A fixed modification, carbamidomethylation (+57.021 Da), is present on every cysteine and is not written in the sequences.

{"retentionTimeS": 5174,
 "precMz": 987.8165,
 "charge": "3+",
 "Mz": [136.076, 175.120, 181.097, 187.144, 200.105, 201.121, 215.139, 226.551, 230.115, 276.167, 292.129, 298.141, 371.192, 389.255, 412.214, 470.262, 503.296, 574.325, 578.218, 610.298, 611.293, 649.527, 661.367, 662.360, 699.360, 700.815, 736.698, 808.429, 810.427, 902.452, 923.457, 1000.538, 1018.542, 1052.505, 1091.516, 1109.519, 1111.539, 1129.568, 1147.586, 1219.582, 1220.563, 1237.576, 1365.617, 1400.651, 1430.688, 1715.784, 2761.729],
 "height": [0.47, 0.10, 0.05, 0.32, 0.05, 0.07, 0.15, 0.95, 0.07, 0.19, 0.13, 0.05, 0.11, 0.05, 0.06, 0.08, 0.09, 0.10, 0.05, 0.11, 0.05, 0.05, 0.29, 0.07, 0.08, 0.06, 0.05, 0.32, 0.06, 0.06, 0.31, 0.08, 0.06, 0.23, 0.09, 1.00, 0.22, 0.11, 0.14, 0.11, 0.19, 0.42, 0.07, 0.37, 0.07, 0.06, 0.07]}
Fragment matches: y(1) at 175.120; y(2) at 276.167; y(3) at 389.255; y(4) at 503.296; y(5) at 574.325; y(6) at 661.367; y(7) at 808.429; y(8) at 923.457; y(9) at 1052.505; y(10) at 1109.519; y(11) at 1237.576; y(12) at 1400.651; y(12)(2+) at 700.815; y(15) at 1715.784; y(26)(2+) at 1430.688; b(2) at 215.139; b(10) at 1018.542; b(11) at 1147.586; y(10)-18 at 1091.516; y(11)-18 at 1219.582; y(11)-17 at 1220.563; y(11)-18(2+) at 610.298; y(25)-17(2+) at 1365.617; b(4)-18 at 371.192; b(5)-18 at 470.262; b(7)-18 at 699.360; b(9)-17 at 902.452; b(10)-18 at 1000.538; b(11)-18 at 1129.568; a(2) at 187.144; LS internal at 201.121; TQ internal at 230.115; YQ internal at 292.129; imm(Y) at 136.076
Top candidate: TLSSVTQTTVEVDSLYQGEDFSANITR - 99%
Monoisotopic mass: 2960.4251 Da; Mass error: +0.9 ppm; Share of listed intensity explained: 78%; Bonds covered: 17 of 26; From protein: non-chaperonin molecular chaperone ATPase (FOMPIDRAFT_1021055, S8ENZ4); Protein positions: 277-303; Observed mass: 2960.428 Da; Order taken from the database: S3-V10, D13-L15

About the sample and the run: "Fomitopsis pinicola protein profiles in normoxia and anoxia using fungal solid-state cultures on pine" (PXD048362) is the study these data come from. Taxon: Fomitopsis pinicola. The sample was digested using trypsin. Measured on Orbitrap Exploris 480.